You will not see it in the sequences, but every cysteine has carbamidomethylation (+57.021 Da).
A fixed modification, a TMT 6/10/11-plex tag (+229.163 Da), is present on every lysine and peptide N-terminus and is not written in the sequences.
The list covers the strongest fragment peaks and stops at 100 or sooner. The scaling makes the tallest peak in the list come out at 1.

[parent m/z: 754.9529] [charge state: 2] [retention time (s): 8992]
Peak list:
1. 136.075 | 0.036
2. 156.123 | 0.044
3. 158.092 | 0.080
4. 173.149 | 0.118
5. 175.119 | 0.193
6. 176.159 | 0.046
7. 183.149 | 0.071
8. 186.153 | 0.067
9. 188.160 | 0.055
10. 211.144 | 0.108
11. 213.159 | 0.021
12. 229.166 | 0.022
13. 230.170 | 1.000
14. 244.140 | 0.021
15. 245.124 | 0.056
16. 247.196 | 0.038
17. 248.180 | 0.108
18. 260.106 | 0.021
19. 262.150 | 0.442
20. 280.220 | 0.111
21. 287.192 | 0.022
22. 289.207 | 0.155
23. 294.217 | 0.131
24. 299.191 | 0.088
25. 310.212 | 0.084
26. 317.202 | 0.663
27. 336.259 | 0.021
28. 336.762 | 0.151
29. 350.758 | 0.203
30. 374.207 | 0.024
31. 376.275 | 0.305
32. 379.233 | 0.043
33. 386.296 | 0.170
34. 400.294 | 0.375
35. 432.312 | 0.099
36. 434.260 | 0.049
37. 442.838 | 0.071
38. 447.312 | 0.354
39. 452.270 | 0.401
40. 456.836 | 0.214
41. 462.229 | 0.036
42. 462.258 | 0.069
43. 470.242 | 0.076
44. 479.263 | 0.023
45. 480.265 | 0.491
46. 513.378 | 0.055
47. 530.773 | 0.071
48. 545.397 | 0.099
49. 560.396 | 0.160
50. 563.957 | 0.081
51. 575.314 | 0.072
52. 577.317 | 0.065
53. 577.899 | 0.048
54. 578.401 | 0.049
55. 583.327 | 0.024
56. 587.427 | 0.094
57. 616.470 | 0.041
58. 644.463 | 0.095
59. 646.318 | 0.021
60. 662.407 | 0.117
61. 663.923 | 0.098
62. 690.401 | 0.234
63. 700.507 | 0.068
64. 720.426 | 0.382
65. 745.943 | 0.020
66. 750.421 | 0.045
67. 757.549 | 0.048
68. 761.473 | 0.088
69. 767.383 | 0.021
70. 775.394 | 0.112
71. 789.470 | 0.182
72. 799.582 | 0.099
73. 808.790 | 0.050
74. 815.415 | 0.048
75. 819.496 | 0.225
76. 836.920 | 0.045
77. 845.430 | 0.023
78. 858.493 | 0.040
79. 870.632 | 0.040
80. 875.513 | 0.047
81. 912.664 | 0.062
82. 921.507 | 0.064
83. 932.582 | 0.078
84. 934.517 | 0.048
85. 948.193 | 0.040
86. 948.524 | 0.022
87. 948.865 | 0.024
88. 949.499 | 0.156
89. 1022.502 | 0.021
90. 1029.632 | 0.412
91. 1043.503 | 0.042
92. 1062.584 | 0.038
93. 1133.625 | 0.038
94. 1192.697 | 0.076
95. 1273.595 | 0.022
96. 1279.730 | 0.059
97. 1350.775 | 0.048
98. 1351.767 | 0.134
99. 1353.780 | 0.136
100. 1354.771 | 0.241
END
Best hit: SYPLVCIAK (90%)
Formula: C64[13C]8H119N13[15N]2O17S; Mass error: +4.9 ppm; Bonds covered: 8 of 8; From protein: Liver carboxylesterase 1 (CES1, P23141); Taxon: Homo sapiens; Order not fixed by the main ion series: none
Peak identities: 136.075 [imm Y], 230.170 [cleaved tag], 289.207 [a1], 310.212 [internal PLV], 317.202 [b1], 374.207 [internal YPL], 376.275 [y1], 447.312 [y2], 452.270 [a2], 462.258 [b2-H2O], 470.242 [internal PLVC], 480.265 [b2], 560.396 [y3], 577.317 [b3], 583.327 [internal PLVCI], 662.407 [a4], 690.401 [b4], 720.426 [y4], 745.943 [precursor-H2O++], 761.473 [a5], 789.470 [b5], 819.496 [y5], 921.507 [a6], 932.582 [y6], 949.499 [b6], 1029.632 [y7], 1062.584 [b7], 1133.625 [b8], 1192.697 [y8]

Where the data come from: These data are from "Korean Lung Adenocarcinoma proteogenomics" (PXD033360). Species sampled: Homo sapiens. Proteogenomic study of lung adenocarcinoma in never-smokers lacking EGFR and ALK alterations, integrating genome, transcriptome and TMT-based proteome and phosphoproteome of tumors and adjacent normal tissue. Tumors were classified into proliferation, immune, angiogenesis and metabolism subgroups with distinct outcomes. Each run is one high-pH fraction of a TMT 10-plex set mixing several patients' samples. Protease: trypsin. Note that the data were acquired on Q Exactive with HCD fragmentation.